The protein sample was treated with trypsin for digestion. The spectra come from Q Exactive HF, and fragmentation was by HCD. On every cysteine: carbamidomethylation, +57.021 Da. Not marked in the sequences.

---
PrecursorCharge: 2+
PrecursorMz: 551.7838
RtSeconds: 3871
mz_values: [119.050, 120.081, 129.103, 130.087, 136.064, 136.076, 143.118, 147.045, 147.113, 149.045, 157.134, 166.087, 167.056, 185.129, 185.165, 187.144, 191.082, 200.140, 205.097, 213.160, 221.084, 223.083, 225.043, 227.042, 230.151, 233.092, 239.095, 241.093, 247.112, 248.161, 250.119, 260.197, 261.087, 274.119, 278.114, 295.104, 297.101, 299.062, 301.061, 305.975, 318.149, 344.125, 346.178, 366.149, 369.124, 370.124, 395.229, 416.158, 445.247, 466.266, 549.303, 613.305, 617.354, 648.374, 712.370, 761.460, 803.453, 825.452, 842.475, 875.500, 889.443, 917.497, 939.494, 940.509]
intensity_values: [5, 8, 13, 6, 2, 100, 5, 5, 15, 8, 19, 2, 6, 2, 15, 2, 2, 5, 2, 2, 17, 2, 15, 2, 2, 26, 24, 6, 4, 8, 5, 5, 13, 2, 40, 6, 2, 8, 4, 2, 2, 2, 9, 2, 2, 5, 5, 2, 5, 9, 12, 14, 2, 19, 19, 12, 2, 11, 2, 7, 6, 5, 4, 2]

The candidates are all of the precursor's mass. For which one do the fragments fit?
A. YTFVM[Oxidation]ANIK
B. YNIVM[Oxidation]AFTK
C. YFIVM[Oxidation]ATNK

YNIVM[Oxidation]AFTK, labeled B.

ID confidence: 99%
Ions assigned:
m/z 120.081: immonium F
m/z 129.103: y1-18
m/z 130.087: y1-17
m/z 136.076: immonium Y
m/z 147.113: y1
m/z 185.165: int(IV-28)
m/z 213.160: int(IV)
m/z 230.151: y2-18
m/z 247.112: int(VM[Oxidation])
m/z 248.161: y2
m/z 250.119: a2
m/z 261.087: b2-17
m/z 278.114: b2
m/z 318.149: int(VM[Oxidation]A)
m/z 366.149: int(M[Oxidation]AF)
m/z 395.229: y3
m/z 466.266: y4
m/z 549.303: y5-64
m/z 613.305: y5
m/z 648.374: y6-64
m/z 712.370: y6
m/z 761.460: y7-64
m/z 825.452: y7
m/z 875.500: y8-64
m/z 939.494: y8